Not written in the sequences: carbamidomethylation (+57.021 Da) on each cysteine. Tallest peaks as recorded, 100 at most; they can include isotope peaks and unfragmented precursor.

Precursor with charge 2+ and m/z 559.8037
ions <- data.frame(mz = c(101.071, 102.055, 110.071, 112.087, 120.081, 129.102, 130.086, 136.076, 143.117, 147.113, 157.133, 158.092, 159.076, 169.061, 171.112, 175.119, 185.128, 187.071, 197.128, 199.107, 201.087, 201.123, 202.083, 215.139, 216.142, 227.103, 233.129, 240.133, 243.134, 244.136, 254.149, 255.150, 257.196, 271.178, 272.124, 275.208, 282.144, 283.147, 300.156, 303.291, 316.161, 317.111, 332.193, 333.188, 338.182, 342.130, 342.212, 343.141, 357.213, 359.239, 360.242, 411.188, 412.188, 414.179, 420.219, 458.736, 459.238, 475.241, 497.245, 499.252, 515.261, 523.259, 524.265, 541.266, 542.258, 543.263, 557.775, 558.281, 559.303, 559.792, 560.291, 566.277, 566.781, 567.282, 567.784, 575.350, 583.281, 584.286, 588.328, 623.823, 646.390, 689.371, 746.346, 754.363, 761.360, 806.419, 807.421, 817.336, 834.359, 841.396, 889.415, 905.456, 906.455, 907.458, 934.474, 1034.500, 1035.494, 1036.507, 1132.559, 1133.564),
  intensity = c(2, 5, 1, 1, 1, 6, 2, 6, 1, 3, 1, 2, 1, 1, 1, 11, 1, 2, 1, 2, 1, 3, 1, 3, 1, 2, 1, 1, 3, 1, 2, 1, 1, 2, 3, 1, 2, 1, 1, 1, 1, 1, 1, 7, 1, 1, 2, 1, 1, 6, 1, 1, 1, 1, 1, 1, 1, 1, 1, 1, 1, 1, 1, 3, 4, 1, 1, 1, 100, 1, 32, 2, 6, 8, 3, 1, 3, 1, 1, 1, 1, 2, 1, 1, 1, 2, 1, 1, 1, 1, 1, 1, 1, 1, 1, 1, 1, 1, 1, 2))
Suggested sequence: LAQCASVTIR
Assignment confidence: 90%
Modified residues: only the fixed ones
Formula: C46H83N15O15S
Calculated monoisotopic mass: 1117.5914 Da
Precursor error: +1.3 ppm
Bonds covered: 5 of 9
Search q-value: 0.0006
From protein: Diacylglycerol kinase gamma (DGKG, P49619)
Species: Homo sapiens
Residues the ladder does not order: L1-A2, S6-I9
Annotated peaks: 101.071 (imm(Q)); 112.087 (imm(R-17)); 157.133 (a2); 158.092 (y1-17); 175.119 (y1); 185.128 (b2); 271.178 (y2-17); 458.736 (y8-18^2+); 459.238 (y8-18^2+ iso1); 575.350 (y5); 646.390 (y6); 806.419 (y7); 807.421 (y7 iso1); 934.474 (y8)
Probably co-isolated: KFEEEGNPYYSSAR/3 at m/z 559.59, with 333.188 (y3); 420.219 (y4); 583.281 (y5); 746.346 (y6); 834.359 (b7)

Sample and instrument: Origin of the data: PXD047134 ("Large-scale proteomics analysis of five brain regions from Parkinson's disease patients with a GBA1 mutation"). The sample was taken from Homo sapiens. Proteolytic enzyme: trypsin. Fragmentation was carried out by HCD, with Q Exactive HF as the instrument.